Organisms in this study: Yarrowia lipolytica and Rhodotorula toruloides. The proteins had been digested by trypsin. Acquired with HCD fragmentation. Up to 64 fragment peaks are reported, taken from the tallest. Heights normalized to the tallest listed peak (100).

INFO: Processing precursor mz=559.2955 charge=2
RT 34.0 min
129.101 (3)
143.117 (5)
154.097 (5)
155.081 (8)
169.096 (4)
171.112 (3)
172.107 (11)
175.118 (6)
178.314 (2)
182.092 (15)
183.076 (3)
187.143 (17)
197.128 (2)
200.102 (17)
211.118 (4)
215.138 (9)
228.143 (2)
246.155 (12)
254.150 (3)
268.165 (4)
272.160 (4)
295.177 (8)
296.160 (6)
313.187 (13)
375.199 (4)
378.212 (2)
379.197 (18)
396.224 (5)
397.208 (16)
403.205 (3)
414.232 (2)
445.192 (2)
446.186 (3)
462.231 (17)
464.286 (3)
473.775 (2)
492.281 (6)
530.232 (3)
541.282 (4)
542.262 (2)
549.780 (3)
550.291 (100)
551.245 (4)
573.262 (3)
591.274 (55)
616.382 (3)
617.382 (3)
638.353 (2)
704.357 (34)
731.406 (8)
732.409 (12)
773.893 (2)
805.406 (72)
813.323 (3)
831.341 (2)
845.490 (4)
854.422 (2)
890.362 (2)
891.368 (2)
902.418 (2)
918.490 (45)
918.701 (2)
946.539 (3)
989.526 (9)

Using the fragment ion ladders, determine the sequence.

At charge 2+, a precursor m/z of 559.2955 gives a neutral mass of 1116.576 Da.

Reading the y ions from the C-terminus, with water plus a proton (19.018) as the start:
y1 175.118: +156.100 = R
y2 246.155: +71.037 = A
y3 375.199: +129.044 = E
y4 462.231: +87.032 = S
y5 591.274: +129.043 = E
y6 704.357: +113.083 = L/I
y7 805.406: +101.049 = T
y8 918.490: +113.084 = L/I
y9 989.526: +71.036 = A
From the last y ion to the whole peptide (MH+): 128.06 = Q

b ions: N-terminus first, starting mass one proton (1.007):
b2 200.102: +199.095 = perhaps A + Q (order unknown)
b3 313.187: +113.085 = L/I
b4 414.232: +101.045 = T

Peptide: QAITIESEAR | calculated mass: 1116.578 Da. The mass differences alone cannot distinguish L from I.

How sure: 0.99
Explained peaks:
172.107  a2
175.118  y1
182.092  b2-H2O
183.076  b2-NH3
187.143  internal IT-CO
197.128  internal IT-H2O
200.102  b2
215.138  internal IT
228.143  y2-H2O
246.155  y2
295.177  b3-H2O
296.160  b3-NH3
313.187  b3
375.199  y3
396.224  b4-H2O
397.208  b4-NH3
403.205  y7²⁺
414.232  b4
462.231  y4
550.291  precursor-H2O²⁺
573.262  y5-H2O
591.274  y5
638.353  b6-H2O
704.357  y6
805.406  y7
854.422  b8-H2O
918.490  y8
989.526  y9